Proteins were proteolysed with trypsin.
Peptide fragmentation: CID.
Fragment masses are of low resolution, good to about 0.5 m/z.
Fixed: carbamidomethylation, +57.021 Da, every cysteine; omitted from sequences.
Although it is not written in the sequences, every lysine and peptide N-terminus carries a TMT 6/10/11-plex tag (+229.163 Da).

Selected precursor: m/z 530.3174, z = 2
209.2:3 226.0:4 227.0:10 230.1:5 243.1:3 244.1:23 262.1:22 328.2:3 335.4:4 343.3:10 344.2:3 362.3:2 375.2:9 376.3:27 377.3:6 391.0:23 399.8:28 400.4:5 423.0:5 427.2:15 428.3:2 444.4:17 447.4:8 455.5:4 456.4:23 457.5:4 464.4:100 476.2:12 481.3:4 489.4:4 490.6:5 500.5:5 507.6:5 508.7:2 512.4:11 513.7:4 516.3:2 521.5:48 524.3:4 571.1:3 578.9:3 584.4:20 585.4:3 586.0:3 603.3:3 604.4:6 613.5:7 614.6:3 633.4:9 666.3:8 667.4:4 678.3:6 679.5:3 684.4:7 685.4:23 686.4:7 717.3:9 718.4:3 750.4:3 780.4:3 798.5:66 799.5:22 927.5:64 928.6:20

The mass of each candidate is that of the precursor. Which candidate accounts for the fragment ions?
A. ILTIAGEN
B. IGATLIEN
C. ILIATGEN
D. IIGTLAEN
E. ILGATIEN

Final answer: E, ILGATIEN.

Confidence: 0.98
Assignments:
  244.1 y2-H2O
  262.1 y2
  343.3 b1
  375.2 y3
  456.4 b2
  457.5 b2 isotope
  476.2 y4
  521.5 precursor-H2O++
  584.4 b4
  585.4 b4 isotope
  604.4 y6
  685.4 b5
  686.4 b5 isotope
  717.3 y7
  718.4 y7 isotope
  780.4 b6-H2O
  798.5 b6
  799.5 b6 isotope
  927.5 b7
  928.6 b7 isotope